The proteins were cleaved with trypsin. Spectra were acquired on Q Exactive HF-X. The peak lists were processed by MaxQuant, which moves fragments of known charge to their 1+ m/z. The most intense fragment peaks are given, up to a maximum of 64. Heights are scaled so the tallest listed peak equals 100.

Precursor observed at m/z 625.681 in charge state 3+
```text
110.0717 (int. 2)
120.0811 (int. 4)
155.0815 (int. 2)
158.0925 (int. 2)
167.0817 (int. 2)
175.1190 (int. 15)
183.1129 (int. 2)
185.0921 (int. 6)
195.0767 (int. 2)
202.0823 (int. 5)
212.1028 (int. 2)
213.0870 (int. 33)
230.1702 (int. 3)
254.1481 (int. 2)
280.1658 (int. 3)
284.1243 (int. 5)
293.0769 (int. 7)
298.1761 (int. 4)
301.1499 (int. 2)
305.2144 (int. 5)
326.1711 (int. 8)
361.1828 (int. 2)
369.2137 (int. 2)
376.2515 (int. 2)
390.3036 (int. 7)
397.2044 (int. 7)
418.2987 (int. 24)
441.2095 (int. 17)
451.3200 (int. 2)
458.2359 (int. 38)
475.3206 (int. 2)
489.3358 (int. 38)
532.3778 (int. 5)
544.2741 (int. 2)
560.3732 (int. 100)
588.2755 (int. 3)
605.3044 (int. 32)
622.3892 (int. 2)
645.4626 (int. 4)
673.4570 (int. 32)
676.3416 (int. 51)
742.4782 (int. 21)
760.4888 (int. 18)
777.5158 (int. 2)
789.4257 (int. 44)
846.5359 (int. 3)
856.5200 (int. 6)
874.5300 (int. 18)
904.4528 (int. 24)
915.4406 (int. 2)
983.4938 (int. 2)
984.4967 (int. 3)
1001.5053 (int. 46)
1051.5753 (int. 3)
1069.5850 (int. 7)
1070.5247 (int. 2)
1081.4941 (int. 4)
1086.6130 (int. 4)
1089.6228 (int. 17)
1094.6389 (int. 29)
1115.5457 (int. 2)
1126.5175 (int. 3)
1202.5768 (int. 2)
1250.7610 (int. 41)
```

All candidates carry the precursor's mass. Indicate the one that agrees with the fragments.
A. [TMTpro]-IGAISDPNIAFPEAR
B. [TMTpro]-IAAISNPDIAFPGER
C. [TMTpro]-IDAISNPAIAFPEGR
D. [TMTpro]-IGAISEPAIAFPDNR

B.

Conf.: 99%
Ion assignments: 175.1190 is y_1; 361.1828 is y_3; 458.2359 is y_4; 605.3044 is y_5; 676.3416 is y_6; 789.4257 is y_7; 904.4528 is y_8; 1001.5053 is y_9; 1115.5457 is y_10; 1202.5768 is y_11; 418.2987 is b_1; 489.3358 is b_2; 560.3732 is b_3; 673.4570 is b_4; 760.4888 is b_5; 874.5300 is b_6; 1086.6130 is b_8; 158.0925 is y_1-17; 441.2095 is y_4-17; 588.2755 is y_5-17; 983.4938 is y_9-18; 742.4782 is b_5-18; 856.5200 is b_6-18; 1069.5850 is b_8-17; 390.3036 is a_1; 532.3778 is a_3; 645.4626 is a_4; 846.5359 is a_6; 155.0815 is internal PG; 185.0921 is internal PD-28; 202.0823 is internal SN; 212.1028 is internal NP; 213.0870 is internal PD; 284.1243 is internal PGE; 326.1711 is internal PDI; 544.2741 is internal PDIAF; 120.0811 is immonium F; 305.2144 is cleaved tag